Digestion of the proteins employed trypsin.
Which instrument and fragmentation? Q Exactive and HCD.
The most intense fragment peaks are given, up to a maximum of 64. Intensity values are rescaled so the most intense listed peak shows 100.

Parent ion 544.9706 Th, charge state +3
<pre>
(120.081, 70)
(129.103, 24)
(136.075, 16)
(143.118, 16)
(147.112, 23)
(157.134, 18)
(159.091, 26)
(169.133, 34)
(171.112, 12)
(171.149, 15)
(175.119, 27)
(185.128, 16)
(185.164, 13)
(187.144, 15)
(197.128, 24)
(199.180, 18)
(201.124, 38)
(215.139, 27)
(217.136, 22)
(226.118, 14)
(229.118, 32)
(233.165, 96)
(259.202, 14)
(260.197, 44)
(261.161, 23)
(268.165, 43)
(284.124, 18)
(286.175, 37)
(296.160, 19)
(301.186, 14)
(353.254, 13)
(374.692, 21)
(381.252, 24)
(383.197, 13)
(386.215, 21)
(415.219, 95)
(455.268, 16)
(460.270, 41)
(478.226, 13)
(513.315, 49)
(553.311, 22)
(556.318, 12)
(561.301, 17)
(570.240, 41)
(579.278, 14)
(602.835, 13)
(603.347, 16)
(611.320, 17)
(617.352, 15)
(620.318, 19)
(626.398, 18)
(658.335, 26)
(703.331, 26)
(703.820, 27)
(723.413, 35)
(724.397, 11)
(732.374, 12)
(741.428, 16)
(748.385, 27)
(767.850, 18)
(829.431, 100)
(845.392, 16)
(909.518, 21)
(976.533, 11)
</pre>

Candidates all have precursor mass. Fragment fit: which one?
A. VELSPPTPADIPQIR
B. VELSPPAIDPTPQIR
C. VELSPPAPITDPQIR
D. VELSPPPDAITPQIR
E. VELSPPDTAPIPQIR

A, which is VELSPPTPADIPQIR. A count of matched b and y ions gives 9 for A, 4 for B, 4 for C, 4 for D and 5 for E.

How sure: 99%
Fragment ions: 175.119 [y1]; 201.124 [a2]; 229.118 [b2]; 455.268 [y8++]; 513.315 [y4]; 602.835 [y11++]; 626.398 [y5]; 723.413 [y6-H2O]; 724.397 [b7]; 741.428 [y6]; 909.518 [y8]